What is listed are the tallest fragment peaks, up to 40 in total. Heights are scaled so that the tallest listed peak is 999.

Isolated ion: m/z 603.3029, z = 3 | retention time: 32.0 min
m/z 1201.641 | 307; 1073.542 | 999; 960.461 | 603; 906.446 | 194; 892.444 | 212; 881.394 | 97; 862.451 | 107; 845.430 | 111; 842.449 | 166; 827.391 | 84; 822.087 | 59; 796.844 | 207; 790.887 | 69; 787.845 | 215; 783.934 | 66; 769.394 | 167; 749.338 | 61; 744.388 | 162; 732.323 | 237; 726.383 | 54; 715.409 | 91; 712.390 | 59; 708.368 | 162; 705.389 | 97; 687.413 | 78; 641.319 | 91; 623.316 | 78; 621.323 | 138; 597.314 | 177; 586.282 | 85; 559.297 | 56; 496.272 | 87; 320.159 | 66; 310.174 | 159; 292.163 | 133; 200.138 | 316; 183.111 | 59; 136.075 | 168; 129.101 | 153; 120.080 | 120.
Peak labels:
310.174 → y2 +YK
496.272 → y4 +SV
597.314 → y5 +T
744.388 → y6 +F
845.430 → y7 +T
960.461 → y8 +D
1073.542 → y9 +L
1201.641 → y10 +K
790.887 → y13(2+) +SEY
129.101 → y1-18
292.163 → y2-18
726.383 → y6-18
200.138 → a2
120.080 → immonium F
136.075 → immonium Y
Possible sequences:
1. NISEYKLDTFTSVYK 99%
Formula: C83H126N18O27 | Bonds covered: 9 of 14 | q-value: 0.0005 | Observed mass: 1806.887 Da | Stretches of unproven order: N1-I2, S3-Y5, S12-V13, Y14-K15

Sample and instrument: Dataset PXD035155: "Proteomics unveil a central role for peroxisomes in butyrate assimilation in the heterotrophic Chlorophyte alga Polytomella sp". Sampled organism(s): Polytomella sp. SAG 198.80. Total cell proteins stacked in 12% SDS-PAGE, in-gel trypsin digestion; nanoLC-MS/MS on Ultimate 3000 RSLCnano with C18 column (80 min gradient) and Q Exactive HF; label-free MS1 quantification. Experimental condition: strain: SAG 198.80; material: cells; medium: HAP medium with acetate (1 gC/L); time: exponential growth phase. The digesting enzyme was trypsin. Source instrument: Q Exactive HF.